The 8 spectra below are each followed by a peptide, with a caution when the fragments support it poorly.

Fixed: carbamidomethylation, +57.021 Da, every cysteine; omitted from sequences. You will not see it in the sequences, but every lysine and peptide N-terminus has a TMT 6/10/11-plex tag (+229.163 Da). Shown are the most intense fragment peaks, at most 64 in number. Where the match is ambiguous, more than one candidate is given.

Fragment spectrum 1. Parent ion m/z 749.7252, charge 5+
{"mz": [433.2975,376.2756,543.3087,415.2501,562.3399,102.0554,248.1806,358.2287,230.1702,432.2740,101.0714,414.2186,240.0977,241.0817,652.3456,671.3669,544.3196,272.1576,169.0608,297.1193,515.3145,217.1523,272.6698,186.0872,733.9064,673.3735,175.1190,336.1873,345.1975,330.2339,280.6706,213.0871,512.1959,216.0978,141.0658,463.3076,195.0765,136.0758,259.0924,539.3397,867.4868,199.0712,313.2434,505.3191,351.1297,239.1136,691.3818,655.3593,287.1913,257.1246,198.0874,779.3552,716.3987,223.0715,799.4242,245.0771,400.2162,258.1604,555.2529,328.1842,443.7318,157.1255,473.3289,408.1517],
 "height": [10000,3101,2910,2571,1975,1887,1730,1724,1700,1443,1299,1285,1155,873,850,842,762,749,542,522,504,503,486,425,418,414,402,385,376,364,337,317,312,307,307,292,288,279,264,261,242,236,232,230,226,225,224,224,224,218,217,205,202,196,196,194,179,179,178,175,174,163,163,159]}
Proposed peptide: none found

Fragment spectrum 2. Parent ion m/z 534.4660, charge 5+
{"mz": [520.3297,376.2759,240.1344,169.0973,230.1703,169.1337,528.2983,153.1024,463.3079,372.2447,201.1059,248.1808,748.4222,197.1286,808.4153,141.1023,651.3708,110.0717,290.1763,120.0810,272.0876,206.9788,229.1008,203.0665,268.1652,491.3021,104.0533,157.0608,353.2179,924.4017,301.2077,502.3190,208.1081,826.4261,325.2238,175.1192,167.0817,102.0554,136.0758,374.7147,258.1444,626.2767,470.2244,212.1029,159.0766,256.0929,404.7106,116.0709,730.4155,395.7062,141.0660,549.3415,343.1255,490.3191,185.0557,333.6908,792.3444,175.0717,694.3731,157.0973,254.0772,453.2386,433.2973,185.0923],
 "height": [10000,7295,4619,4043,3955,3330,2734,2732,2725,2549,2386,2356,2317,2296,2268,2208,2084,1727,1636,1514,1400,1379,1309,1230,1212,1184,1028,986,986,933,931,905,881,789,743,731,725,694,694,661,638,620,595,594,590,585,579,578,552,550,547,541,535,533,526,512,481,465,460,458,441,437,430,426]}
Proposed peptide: unassigned

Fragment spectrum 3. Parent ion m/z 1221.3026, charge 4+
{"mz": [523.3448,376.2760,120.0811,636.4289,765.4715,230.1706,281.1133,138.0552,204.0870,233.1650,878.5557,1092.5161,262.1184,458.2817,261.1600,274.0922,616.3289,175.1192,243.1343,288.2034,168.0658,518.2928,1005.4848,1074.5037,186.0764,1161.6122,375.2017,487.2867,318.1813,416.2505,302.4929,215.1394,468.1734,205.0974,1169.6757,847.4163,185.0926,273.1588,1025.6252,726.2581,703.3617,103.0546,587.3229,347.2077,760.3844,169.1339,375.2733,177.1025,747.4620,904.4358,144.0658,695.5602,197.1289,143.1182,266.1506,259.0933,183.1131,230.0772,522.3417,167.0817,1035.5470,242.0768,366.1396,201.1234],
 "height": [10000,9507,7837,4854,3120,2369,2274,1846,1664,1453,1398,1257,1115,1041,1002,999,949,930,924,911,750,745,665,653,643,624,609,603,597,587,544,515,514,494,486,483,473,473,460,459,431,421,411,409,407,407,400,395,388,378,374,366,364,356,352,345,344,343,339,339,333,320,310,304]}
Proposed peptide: none found

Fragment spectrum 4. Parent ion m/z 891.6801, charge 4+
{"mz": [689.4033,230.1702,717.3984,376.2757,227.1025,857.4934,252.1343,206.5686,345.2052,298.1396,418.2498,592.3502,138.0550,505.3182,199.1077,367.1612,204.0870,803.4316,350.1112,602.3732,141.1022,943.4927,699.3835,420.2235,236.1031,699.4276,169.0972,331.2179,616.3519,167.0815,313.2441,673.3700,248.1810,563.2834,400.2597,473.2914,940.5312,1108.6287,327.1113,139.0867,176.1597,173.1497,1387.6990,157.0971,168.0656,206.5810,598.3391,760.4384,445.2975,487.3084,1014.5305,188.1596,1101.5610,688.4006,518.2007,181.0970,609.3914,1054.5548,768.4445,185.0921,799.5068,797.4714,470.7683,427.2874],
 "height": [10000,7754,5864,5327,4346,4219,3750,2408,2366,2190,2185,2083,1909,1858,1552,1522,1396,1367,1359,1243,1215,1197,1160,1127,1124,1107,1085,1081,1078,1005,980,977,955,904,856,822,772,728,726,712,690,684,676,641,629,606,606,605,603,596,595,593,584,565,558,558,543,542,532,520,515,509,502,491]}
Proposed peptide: no reliable match

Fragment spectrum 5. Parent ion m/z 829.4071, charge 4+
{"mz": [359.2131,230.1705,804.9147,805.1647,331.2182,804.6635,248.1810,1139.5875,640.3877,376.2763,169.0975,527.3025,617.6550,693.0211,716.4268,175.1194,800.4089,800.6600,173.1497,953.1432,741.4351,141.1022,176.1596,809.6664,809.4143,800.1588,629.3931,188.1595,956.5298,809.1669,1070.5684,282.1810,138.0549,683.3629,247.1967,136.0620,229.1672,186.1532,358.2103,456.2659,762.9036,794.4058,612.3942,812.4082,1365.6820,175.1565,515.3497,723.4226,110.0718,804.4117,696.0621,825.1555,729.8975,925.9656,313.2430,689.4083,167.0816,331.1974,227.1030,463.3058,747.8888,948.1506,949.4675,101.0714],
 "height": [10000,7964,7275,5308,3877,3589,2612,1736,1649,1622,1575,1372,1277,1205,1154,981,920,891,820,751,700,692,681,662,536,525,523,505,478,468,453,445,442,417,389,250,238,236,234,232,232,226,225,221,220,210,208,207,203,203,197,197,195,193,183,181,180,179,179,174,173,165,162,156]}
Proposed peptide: EPAITSQNS(+79.97)PEAREESTSSGNVSNRK with an M+1 precursor (98%)
Fragment ions: 101.0714 immonium Q, 141.1022 int(PA-28), 169.0975 int(PA), 227.1030 int(PE), 230.1705 intact tag, 282.1810 int(PAI), 331.2182 a1, 359.2131 b1, 376.2763 y1, 456.2659 b2, 515.3497 y2-17, 527.3025 b3, 612.3942 a4, 617.6550 y15^3, 629.3931 y3-17, 640.3877 b4, 683.3629 y11^2, 693.0211 y17^3, 716.4268 y4-17, 723.4226 b5-18, 741.4351 b5, 747.8888 y12^2, 804.6635 p-98^4, 804.9147 p-98^4 M+1, 805.1647 p-98^4 M+2, 812.4082 y13^2, 956.5298 b7, 1070.5684 b8, 1139.5875 b9-98

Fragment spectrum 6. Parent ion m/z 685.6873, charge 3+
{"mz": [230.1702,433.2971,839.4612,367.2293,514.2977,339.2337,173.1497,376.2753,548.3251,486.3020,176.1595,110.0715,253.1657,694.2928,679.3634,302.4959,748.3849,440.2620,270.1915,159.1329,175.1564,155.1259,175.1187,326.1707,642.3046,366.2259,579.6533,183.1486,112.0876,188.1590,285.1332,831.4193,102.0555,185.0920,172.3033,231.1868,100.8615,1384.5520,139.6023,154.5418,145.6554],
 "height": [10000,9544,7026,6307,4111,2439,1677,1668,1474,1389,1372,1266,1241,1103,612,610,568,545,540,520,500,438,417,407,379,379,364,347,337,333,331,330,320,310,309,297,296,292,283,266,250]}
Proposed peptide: HFPLDLRTS(+79.97)MDGK (80%) / HFPLDLRT(+79.97)SMDGK (15%)
Fragment ions (top candidate): 110.0715 immonium H, 112.0876 immonium R-17, 230.1702 intact tag, 270.1915 int(LR), 326.1707 int(PLD), 339.2337 a1, 367.2293 b1, 376.2753 y1, 433.2971 y2, 486.3020 a2, 514.2977 b2, 548.3251 y3, 679.3634 y4, 748.3849 y5-98, 839.4612 b5

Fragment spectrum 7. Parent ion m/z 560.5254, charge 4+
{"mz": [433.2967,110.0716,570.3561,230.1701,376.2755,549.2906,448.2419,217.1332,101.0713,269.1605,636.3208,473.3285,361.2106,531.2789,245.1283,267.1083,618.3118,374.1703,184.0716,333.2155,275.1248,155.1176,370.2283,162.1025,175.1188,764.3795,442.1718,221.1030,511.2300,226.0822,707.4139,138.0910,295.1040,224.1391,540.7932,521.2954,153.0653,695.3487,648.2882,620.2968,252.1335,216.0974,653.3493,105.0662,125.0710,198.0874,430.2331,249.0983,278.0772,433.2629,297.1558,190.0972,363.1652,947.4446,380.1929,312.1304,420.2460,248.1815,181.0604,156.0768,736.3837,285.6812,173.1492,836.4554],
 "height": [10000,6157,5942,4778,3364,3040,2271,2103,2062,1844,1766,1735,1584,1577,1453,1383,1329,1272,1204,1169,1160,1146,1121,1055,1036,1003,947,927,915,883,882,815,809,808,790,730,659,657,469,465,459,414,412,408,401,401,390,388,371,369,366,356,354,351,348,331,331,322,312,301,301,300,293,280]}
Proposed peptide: none found

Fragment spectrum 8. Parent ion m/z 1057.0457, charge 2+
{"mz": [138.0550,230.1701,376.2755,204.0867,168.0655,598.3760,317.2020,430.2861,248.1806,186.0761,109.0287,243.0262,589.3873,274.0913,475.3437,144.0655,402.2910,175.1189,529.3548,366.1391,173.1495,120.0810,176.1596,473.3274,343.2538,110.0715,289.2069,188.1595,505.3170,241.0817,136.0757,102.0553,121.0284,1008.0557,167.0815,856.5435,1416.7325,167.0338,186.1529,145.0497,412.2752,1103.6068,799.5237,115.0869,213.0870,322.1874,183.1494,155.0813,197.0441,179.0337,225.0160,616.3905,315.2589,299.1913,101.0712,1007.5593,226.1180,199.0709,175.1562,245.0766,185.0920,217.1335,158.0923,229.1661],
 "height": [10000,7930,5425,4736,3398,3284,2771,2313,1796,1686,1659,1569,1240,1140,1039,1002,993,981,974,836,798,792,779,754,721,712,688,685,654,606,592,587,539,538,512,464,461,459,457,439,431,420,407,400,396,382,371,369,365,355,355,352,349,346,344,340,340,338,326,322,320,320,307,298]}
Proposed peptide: none found

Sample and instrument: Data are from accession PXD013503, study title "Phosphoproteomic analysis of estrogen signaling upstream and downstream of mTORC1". Origin (species): Homo sapiens. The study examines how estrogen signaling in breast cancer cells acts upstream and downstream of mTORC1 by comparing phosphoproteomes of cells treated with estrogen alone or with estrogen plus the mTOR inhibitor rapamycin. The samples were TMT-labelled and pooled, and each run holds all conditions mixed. Instrument for these spectra: Q Exactive.